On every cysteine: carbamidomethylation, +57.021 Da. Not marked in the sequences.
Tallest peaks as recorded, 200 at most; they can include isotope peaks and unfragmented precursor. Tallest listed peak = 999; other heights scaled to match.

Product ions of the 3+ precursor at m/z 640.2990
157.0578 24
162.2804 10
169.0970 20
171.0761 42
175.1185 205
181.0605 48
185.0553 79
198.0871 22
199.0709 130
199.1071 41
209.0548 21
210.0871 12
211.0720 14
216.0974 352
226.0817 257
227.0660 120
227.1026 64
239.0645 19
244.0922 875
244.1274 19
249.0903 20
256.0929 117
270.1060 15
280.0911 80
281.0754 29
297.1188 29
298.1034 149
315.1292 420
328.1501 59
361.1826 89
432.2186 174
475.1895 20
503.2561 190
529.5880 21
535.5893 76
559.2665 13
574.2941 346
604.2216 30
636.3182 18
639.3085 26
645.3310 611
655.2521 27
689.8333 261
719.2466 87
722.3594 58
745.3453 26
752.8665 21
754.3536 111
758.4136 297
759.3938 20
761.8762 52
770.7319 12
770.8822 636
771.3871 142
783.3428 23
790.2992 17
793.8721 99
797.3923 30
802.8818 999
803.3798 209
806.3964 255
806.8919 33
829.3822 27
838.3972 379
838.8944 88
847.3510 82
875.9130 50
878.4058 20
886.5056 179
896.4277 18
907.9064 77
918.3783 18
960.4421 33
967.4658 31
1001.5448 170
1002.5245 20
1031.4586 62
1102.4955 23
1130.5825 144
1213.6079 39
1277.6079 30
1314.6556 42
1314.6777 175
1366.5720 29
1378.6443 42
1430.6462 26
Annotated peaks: y1 +R at 175.1185; y3 +AD at 361.1826; y4 +A at 432.2186; y5 +A at 503.2561; y6 +A at 574.2941; y7 +A at 645.3310; y8 +I at 758.4136; y9 +K at 886.5056; y11 +ED at 1130.5825; y12 +M[Oxidation] at 1277.6079; y13 2+ +T at 689.8333; y14 2+ +E at 754.3536; y15 2+ +P at 802.8818; y15 3+ at 535.5893; y16 2+ +A at 838.3972; y16 3+ at 559.2665; b2 +NE at 244.0922; b3 +A at 315.1292; y12-CH4SO at 1213.6079; y13-CH4SO at 1314.6556; y14-CH4SO 2+ at 722.3594; y14-H2O 2+ at 745.3453; y15-CH4SO 2+ at 770.8822; y15-H2O 2+ at 793.8721; y16-CH4SO 2+ at 806.3964; b2-H2O at 226.0817; b2-NH3 at 227.0660; b3-H2O at 297.1188; b3-NH3 at 298.1034; a2 at 216.0974; internal-AP at 169.0970; internal-PE-CO at 199.1071; internal-PE at 227.1026; internal-DK at 244.1274; internal-TM[Oxidation] at 249.0903; internal-PET at 328.1501; y15-CH4SO 2+ iso1 at 771.3871; y15 2+ iso1 at 803.3798; y16-CH4SO 2+ iso1 at 806.8919; y16 2+ iso1 at 838.8944
Best candidate: NEAPETM[Oxidation]EDKIAAAAADR 99%
Chemical formula: C77H127N23O32S | Backbone bonds with an ion: 14 of 17 | Source protein: Uncharacterized protein (SMACR_02856, A0A8S8ZPR3) | Protein positions: 589-606 | Organism: Sordaria macrospora | Measured neutral mass: 1917.875 Da

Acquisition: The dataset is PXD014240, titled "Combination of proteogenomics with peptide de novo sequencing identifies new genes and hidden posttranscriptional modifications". Origin (species): Sordaria macrospora. Digestion of the proteins employed trypsin.